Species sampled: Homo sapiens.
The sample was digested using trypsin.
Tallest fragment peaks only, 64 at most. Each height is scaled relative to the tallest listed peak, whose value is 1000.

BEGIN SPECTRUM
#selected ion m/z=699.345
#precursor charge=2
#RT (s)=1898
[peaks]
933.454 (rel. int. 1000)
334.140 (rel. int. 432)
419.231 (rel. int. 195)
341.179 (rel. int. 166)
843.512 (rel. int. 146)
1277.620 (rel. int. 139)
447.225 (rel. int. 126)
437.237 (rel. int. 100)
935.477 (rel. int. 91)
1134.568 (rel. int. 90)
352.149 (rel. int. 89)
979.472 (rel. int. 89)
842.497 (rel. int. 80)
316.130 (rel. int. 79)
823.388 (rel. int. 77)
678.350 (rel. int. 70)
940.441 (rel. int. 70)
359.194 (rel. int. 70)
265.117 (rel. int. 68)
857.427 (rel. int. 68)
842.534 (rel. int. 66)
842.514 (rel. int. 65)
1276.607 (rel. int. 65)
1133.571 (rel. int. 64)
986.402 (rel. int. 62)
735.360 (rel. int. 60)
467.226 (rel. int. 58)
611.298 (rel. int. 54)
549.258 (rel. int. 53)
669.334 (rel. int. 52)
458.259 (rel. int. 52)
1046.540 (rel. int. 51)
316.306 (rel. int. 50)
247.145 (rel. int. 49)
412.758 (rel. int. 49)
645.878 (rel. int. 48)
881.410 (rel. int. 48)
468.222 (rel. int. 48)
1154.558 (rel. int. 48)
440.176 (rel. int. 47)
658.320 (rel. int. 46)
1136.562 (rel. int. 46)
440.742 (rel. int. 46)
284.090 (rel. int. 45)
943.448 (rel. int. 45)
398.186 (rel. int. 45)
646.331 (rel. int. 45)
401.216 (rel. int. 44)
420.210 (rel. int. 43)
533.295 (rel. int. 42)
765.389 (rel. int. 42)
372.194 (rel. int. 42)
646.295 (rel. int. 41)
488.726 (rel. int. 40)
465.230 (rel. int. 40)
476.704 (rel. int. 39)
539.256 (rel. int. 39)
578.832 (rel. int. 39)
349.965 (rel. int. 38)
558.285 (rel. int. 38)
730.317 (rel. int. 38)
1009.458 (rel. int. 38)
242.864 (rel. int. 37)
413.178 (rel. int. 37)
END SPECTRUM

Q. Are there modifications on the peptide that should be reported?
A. No reportable modification.

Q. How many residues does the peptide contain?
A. The peptide is 13 residues long.

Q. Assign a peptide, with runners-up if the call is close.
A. YTSIPTSVEESGK
Confidence: very high, 99%

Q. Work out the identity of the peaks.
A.
  265.117 b2
  334.140 b3-18
  352.149 b3
  420.210 y4
  437.237 a4
  447.225 b4-18
  465.230 b4
  467.226 y9^2
  549.258 y5
  558.285 y11-18^2
  735.360 y7
  933.454 y9
  1046.540 y10
  1133.571 y11
  1134.568 y11 13C